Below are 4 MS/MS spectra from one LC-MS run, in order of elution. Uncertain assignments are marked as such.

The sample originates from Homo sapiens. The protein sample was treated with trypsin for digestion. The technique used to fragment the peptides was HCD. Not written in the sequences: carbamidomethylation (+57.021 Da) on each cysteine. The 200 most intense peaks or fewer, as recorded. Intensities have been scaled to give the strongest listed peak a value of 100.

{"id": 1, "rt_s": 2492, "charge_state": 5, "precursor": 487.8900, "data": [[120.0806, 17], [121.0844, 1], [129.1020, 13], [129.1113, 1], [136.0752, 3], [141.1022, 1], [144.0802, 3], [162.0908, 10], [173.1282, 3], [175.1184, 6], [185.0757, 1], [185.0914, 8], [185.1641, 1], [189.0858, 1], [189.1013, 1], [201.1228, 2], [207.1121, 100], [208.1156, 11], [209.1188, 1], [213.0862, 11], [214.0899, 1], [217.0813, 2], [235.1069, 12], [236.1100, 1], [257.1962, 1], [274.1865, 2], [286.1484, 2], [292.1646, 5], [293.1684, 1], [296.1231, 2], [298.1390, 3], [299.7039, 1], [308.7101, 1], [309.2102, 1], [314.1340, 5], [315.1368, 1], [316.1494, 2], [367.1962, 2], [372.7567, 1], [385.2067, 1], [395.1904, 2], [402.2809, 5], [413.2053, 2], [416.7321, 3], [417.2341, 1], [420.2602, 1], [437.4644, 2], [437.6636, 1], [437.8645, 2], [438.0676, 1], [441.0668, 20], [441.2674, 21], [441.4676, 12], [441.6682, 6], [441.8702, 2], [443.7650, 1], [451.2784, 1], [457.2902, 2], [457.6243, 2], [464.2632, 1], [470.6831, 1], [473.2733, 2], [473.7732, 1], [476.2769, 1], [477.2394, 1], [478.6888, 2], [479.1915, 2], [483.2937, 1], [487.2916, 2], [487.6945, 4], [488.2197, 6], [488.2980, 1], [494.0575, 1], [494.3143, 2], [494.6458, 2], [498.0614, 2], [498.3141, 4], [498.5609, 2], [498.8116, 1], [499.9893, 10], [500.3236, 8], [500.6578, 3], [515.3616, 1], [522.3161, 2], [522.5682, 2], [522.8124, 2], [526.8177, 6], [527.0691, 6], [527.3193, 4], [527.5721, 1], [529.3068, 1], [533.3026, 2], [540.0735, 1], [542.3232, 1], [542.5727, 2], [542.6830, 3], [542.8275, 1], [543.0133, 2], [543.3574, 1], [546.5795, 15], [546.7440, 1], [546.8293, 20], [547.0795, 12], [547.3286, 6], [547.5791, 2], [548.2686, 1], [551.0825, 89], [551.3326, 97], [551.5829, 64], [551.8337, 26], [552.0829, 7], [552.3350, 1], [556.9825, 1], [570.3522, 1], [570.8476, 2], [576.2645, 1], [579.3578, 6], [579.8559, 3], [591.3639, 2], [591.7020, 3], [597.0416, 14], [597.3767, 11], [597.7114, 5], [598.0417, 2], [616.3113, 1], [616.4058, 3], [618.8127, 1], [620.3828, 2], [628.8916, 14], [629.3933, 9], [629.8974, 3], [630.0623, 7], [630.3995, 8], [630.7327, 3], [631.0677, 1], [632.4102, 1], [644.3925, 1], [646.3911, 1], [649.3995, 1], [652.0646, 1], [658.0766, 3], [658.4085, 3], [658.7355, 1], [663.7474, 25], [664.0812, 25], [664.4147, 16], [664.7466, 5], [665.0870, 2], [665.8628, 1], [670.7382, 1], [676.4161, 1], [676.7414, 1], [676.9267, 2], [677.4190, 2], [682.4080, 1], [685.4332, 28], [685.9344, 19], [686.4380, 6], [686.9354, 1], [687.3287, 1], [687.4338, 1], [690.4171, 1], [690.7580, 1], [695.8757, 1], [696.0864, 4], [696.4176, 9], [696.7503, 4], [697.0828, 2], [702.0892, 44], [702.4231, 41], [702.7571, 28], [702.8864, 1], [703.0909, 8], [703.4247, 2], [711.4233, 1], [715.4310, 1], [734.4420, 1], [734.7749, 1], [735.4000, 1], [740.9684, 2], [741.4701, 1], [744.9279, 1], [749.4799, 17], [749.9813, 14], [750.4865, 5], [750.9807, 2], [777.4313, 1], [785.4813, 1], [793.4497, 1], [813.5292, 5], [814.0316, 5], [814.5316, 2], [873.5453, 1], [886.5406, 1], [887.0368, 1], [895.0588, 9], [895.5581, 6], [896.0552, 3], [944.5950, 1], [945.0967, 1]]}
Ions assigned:
120.08	F immonium
121.08	F immonium 13C
129.11	R immonium
136.08	Y immonium
173.13	int(TV-CO)
175.12	y1
185.09	int(PD-CO)
189.09	int(DT-CO)
201.12	int(TV)
207.11	a2
208.12	a2 13C
209.12	a2 13C2
213.09	int(PD)
214.09	int(PD) 13C
217.08	int(DT)
235.11	b2
236.11	b2 13C
257.20	int(KK)
274.19	y2
286.15	int(RE)
292.16	int(YK)
293.17	int(YK) 13C
296.12	int(PDT-H2O)
298.14	int(DTV-H2O)
299.70	y5-H2O^2
308.71	y5^2
309.21	y5^2 13C
314.13	int(PDT)
315.14	int(PDT) 13C
316.15	int(DTV)
372.76	y6^2
402.28	y3
420.26	int(YKK)
441.07	y18^5
441.27	y18^5 13C
441.47	y18^5 13C2
441.67	y18^5 13C3
457.29	y11^3
457.62	y11^3 13C
499.99	y12^3
500.32	y12^3 13C
500.66	y12^3 13C2
515.36	y4
542.68	y13^3
543.01	y13^3 13C
570.35	y9-H2O^2
570.85	y9-NH3^2
576.26	int(PDTVY)
579.36	y9^2
579.86	y9^2 13C
597.04	y14^3
597.38	y14^3 13C
597.71	y14^3 13C2
598.04	y14^3 13C3
616.41	y5
620.38	y10-NH3^2
628.89	y10^2
629.39	y10^2 13C
629.90	y10^2 13C2
630.06	y15^3
630.40	y15^3 13C
630.73	y15^3 13C2
631.07	y15^3 13C3
663.75	y16^3
664.08	y16^3 13C
664.41	y16^3 13C2
664.75	y16^3 13C3
676.93	y11-NH3^2
685.43	y11^2
685.93	y11^2 13C
686.44	y11^2 13C2
686.94	y11^2 13C3
702.09	y17^3
702.42	y17^3 13C
702.76	y17^3 13C2
703.09	y17^3 13C3
734.44	y18^3
734.77	y18^3 13C
740.97	y12-NH3^2
741.47	y12-NH3^2 13C
749.48	y12^2
749.98	y12^2 13C
750.49	y12^2 13C2
813.53	y13^2
814.03	y13^2 13C
814.53	y13^2 13C2
873.55	y7
886.54	y14-NH3^2
895.06	y14^2
895.56	y14^2 13C
896.06	y14^2 13C2
944.60	y15^2
945.10	y15^2 13C
First choice: SFPDTVYKKLVQREKTLKVR (firm, 99%)
Precursor error: +3.1 ppm
Source protein: Dihydropyrimidinase-related protein 5 (DPYSL5, Q9BPU6)
Species: Homo sapiens
Precursor neutral mass: 2434.414 Da

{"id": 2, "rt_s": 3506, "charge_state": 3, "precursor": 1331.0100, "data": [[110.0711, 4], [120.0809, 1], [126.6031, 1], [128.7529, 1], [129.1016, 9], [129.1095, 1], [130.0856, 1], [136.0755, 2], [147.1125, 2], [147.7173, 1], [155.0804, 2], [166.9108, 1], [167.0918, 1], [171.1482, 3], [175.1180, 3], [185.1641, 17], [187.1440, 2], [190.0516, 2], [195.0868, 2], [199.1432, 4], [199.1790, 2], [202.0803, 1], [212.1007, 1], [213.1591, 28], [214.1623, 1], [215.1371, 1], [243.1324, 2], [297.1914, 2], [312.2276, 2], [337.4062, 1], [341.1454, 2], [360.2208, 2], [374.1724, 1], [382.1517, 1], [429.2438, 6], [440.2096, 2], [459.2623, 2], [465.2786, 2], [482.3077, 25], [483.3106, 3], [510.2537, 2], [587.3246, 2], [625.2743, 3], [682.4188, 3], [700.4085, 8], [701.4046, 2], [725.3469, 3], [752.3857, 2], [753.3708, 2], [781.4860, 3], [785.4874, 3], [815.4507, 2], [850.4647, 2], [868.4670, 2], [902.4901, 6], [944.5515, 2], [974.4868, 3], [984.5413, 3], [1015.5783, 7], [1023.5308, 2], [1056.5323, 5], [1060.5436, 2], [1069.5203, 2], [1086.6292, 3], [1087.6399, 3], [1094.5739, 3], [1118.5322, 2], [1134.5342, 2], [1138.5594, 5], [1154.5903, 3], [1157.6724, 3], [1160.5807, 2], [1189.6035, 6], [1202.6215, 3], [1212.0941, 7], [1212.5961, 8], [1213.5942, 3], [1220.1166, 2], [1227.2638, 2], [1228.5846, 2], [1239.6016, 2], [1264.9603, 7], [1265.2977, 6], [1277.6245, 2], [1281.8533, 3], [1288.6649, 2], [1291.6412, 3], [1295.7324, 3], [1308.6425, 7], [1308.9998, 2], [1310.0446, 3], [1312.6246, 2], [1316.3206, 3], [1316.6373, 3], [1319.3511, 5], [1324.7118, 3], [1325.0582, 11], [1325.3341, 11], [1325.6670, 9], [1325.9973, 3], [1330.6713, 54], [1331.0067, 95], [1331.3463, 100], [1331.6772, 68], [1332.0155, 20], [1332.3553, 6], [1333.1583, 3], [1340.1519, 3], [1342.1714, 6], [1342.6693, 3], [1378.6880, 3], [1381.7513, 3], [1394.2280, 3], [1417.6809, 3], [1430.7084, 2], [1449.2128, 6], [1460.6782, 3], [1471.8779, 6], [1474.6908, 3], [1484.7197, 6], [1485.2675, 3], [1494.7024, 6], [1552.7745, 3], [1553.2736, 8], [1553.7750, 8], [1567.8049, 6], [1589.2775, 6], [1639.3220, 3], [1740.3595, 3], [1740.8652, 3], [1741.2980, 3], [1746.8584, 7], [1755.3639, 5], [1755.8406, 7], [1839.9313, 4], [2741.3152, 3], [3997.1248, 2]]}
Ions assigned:
110.07	H immonium
136.08	Y immonium
171.15	a2
175.12	y1
199.14	b2
312.23	b3
465.28	y4-NH3
482.31	y4
483.31	y4 13C
682.42	y6
781.49	y7
815.45	b8
868.47	b9-H2O
944.55	y8
1015.58	y9
1023.53	b10
1056.53	y18^2
1086.63	y10
1087.64	y10 13C
1094.57	b11
1157.67	y11
1227.26	y33^3
1264.96	y34^3
1265.30	y34^3 13C
1291.64	y22^2
1325.33	precursor-NH3^3
1325.67	precursor-NH3^3 13C
1326.00	precursor-NH3^3 13C2
1331.01	precursor^3
1331.35	precursor^3 13C
1331.68	precursor^3 13C2
1332.02	precursor^3 13C3
1333.16	y23-H2O^2
1340.15	b24-H2O^2
1342.17	y23^2
1342.67	y23^2 13C
1381.75	y13
1417.68	b25^2
1449.21	y25^2
1484.72	y26^2
1553.27	y27^2
1553.78	y27^2 13C
1567.80	y14
1639.32	y29^2
1740.36	y31^2
1740.87	y31^2 13C
1746.86	b32-NH3^2
1755.36	b32^2
First choice: VVLAETTTAHATLTGLHYYHQ[+0.9840]DWSHAAAYVTVPPLR (firm, 98%)
Precursor error: +0.4 ppm
Source protein: Dihydropyrimidinase-related protein 5 (DPYSL5, Q9BPU6)
Species: Homo sapiens
Precursor neutral mass: 3990.008 Da

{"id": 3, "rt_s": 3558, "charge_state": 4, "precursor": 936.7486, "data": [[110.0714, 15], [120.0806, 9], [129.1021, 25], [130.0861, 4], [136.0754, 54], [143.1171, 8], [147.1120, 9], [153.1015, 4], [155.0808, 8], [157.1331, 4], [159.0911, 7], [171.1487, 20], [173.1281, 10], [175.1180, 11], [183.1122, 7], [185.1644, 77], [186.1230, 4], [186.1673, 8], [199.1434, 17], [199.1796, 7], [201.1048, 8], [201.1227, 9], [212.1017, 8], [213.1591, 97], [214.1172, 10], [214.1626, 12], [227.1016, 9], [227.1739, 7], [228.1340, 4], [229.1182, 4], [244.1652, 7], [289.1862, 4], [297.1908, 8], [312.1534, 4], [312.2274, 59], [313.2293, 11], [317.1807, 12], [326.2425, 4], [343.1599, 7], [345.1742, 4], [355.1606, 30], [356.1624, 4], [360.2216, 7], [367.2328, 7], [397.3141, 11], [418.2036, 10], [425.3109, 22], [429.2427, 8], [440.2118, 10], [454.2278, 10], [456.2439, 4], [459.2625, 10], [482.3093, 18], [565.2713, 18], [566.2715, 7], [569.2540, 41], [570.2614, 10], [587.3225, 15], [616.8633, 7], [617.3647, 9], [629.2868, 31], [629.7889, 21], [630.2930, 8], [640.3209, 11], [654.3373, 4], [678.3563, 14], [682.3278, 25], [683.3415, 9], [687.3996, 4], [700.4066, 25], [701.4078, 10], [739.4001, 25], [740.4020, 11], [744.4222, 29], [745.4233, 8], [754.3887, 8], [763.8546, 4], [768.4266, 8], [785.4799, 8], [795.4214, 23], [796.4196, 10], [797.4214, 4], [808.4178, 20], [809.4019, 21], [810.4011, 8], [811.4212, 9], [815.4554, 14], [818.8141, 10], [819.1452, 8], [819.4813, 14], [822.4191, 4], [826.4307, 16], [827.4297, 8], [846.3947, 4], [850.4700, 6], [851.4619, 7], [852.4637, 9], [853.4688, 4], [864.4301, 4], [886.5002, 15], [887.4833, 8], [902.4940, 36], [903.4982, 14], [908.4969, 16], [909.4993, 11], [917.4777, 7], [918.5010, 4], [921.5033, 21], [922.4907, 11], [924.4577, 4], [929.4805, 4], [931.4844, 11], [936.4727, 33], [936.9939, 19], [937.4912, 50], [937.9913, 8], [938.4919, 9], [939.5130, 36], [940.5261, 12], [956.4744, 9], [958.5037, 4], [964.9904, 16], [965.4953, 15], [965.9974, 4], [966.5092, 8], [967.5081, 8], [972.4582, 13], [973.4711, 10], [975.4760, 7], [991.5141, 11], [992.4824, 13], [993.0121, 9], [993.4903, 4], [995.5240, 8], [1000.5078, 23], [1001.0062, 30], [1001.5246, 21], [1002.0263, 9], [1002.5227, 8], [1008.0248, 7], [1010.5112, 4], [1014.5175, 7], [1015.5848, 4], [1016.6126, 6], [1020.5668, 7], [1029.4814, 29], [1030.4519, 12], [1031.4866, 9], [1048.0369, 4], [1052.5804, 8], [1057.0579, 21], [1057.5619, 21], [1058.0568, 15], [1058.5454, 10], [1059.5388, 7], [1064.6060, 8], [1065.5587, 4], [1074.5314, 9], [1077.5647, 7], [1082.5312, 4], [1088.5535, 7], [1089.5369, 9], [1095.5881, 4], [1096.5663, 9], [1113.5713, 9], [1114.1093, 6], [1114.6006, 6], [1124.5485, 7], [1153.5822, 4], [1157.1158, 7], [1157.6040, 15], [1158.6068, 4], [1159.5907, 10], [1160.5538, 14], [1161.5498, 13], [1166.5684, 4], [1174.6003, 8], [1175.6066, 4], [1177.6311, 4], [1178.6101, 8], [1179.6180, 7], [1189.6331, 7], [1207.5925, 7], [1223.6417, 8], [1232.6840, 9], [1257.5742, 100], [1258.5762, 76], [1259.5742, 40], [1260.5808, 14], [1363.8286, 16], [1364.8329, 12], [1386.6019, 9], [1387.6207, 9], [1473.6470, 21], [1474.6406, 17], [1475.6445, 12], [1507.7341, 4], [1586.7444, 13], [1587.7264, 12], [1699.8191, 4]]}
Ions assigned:
120.08	F immonium
136.08	Y immonium
175.12	y1
185.16	a2
186.17	a2 13C
213.16	b2
214.16	b2 13C
312.23	b3
313.23	b3 13C
343.16	int(QVD)
355.16	int(PEQ)
356.16	int(PEQ) 13C
367.23	int(VIPG)
397.31	a4
418.20	y3
425.31	b4
454.23	int(PEQV)
456.24	int(QVDI)
565.27	y4
566.27	y4 13C
569.25	int(PEQVD)
570.26	int(PEQVD) 13C
616.86	b12-H2O^2
617.36	b12-H2O^2 13C
629.29	y10^2
629.79	y10^2 13C
630.29	y10^2 13C2
678.36	y5
809.40	y6
810.40	y6 13C
972.46	y7
1029.48	y8
1257.57	y10
1258.58	y10 13C
1259.57	y10 13C2
1260.58	y10 13C3
1363.83	b13
1364.83	b13 13C
1473.65	y12
1474.64	y12 13C
1475.64	y12 13C2
1586.74	y13
1699.82	y14
First choice: IVVIPGKVEEVSLPEQVDIIISEPMGYMLFNER (good, 90%)
Precursor error: +2.3 ppm
Source protein: Histone-arginine methyltransferase CARM1 (CARM1, Q86X55)
Species: Homo sapiens
Precursor neutral mass: 3742.965 Da

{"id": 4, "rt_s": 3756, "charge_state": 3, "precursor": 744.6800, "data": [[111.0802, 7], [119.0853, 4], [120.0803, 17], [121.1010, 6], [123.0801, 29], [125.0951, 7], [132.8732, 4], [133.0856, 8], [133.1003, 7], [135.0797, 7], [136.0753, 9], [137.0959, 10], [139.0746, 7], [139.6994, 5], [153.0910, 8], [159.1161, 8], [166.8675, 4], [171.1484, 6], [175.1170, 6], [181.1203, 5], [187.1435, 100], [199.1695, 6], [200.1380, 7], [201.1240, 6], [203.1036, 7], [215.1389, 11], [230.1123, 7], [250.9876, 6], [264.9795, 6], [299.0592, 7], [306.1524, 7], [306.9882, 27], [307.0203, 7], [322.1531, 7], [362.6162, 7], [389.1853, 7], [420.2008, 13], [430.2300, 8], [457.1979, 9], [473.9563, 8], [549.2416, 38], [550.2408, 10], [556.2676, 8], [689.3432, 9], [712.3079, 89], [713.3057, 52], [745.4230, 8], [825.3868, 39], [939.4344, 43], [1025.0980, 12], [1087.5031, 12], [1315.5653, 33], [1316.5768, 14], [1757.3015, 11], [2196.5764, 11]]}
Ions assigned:
120.08	F immonium
136.08	Y immonium
175.12	y1
187.14	a2
201.12	int(IS)
215.14	b2
230.11	int(TQ)
420.20	y3
549.24	y4
550.24	y4 13C
689.34	b7
712.31	y5
713.31	y5 13C
825.39	y6
939.43	y7
1315.57	y11
1316.58	y11 13C
First choice: TISASTQVQGGDFNLYENMR picked at isotope +1 (tentative, 50%); or TISASTQVQ[+0.9840]GGDFNLYENMR (speculative, 35%)
A deamidated peptide is hard to tell from a heavier isotope of the unmodified one.
Source protein: Dihydropyrimidinase-related protein 5 (DPYSL5, Q9BPU6)
Species: Homo sapiens
Precursor neutral mass: 2231.018 Da (M+1 peak)